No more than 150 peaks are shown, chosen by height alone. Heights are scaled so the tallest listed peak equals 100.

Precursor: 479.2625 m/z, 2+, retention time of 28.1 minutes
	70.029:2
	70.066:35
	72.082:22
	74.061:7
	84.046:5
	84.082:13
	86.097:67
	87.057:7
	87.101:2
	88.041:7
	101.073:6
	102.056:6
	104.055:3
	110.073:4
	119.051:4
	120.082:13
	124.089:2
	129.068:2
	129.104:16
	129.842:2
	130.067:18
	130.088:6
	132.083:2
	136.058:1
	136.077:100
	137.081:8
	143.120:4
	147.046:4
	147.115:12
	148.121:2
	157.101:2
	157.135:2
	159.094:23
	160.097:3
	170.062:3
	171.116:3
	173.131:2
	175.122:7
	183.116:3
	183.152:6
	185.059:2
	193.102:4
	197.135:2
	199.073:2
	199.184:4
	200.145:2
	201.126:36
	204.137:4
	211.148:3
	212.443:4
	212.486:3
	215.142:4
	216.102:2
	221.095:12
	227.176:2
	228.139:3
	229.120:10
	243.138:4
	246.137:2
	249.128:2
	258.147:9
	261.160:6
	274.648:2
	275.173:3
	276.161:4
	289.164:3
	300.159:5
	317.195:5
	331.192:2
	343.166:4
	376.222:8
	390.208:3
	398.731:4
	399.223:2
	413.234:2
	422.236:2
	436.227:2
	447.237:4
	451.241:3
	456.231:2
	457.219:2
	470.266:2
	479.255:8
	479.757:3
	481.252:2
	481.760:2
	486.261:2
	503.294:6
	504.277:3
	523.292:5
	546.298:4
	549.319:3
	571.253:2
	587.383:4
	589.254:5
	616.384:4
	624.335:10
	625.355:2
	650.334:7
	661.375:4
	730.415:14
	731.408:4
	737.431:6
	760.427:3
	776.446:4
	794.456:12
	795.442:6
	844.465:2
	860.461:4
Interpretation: YGLTFTQK
How sure: 99%
Mods: none
Elemental formula: C45H68N10O13
Theoretical neutral mass: 956.4967 Da
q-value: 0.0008
From protein: Non-selective voltage-gated ion channel VDAC3 (VDAC3, Q9Y277)
Residues: 67-74
Precursor neutral mass: 956.510 Da
Ions assigned: T immonium = 74.061 | Q-NH3 immonium = 84.046 | K-NH3 immonium = 84.082 | L/I immonium = 86.097 | L/I immonium M+1 = 87.101 | Q immonium = 101.073 | F immonium = 120.082 | y(1)-H2O = 129.104 | y(1)-NH3 = 130.088 | Y immonium = 136.077 | Y immonium M+1 = 137.081 | y(1) = 147.115 | a(2) = 193.102 | b(2) = 221.095 | y(2)-NH3 = 258.147 | y(2) = 275.173 | y(3) = 376.222 | y(4) = 523.292 | y(5) = 624.335 | y(6) = 737.431 | y(7)-H2O = 776.446 | y(7) = 794.456

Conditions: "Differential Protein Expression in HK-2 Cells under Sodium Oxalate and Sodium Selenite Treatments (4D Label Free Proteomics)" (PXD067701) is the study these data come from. Source organism: Homo sapiens. Sample details: strain: HK-2; material: cells; treatment: sodium oxalate. Protein cleavage by trypsin. Fragmentation by HCD; spectra measured on Q Exactive.